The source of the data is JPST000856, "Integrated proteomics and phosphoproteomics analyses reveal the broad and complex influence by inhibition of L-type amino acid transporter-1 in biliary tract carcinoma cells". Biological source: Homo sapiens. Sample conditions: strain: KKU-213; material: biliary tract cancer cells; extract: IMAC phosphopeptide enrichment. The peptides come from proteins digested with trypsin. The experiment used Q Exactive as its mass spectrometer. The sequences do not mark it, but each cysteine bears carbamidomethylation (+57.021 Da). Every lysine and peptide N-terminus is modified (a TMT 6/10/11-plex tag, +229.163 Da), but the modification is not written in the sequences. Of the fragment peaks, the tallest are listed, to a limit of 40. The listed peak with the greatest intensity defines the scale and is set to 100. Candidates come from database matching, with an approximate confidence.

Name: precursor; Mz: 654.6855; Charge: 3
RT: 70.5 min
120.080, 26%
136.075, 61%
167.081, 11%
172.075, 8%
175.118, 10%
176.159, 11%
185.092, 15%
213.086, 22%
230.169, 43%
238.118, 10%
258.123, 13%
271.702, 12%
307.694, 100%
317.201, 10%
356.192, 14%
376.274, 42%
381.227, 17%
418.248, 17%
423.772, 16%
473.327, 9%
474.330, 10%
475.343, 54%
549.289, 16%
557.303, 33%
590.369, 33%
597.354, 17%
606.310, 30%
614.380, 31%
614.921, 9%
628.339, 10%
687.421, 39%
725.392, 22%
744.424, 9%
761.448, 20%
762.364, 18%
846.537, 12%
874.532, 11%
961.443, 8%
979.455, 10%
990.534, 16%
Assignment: RIDFIPVS[+79.9663]PAPSPTR
Chance of being right: 99%
PTMs: phosphorylation on S8; Theoretical neutral mass: 1961.0339 Da; Precursor error: +0.4 ppm; Matched intensity: 45%; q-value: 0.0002; Protein: PPP2R1A-PPP2R2A-interacting phosphatase regulator 1 (PABIR1, Q96E09); Organism: Homo sapiens; Precursor neutral mass: 1961.035 Da
Annotation: 120.080: immonium F; 175.118: y1; 230.169: intact tag; 307.694: b3²⁺; 356.192: y3-NH3; 381.227: b4²⁺; 557.303: y5; 597.354: b3-NH3; 614.380: b3; 628.339: y6; 725.392: y7; 744.424: b4-NH3; 761.448: b4; 846.537: a5; 874.532: b5; 990.534: y10-H3PO4